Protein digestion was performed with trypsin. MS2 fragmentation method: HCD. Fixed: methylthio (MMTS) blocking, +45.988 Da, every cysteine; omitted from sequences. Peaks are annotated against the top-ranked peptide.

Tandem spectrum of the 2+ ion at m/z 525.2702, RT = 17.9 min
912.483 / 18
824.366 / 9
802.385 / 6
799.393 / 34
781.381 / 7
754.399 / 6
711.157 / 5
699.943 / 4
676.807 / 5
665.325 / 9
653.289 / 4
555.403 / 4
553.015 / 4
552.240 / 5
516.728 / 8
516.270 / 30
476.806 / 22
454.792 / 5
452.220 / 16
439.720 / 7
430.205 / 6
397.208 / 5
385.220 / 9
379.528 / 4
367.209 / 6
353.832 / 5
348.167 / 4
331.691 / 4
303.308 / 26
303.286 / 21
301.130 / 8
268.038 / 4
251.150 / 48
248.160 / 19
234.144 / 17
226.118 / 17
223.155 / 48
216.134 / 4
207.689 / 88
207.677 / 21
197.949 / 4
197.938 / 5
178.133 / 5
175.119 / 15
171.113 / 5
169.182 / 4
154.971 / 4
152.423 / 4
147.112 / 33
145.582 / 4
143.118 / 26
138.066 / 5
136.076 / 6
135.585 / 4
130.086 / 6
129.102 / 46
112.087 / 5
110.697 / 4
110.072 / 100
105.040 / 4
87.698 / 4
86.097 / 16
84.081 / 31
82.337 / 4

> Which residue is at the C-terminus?
Lysine (K).

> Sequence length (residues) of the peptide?
A total of 9 residues.

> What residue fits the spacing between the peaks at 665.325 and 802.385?
Measured gap 137.060 versus residue mass 137.059: a match to histidine (H).

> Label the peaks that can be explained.
imm K-NH3 = 84.08 | imm L/I = 86.10 | imm H = 110.07 | y1-H2O = 129.10 | y1-NH3 = 130.09 | GI-CO internal = 143.12 | y1 = 147.11 | GI internal = 171.11 | a2 = 223.16 | y2 = 248.16 | b2 = 251.15 | b3-H2O = 348.17 | y3-H2O = 367.21 | y3 = 385.22 | b8 2+ = 452.22 | parent-H2O 2+ = 516.27 | b6 = 665.33 | y7-H2O = 781.38 | y7 = 799.39 | b7 = 802.39 | y8 = 912.48

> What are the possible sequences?
HLDGIEHTK (0.99)

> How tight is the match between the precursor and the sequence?
m/z (calc) = 525.2724; error = -4.1 ppm.

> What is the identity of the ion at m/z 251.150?
m/z 251.150 is identified as b2, representing the first 2 residues (HL), charge 1+.

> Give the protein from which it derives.
PALM2-AKAP2 fusion protein (Pakap, O54931), residues 522 to 530.

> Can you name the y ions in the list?
y1, y2, y3, y7 and y8.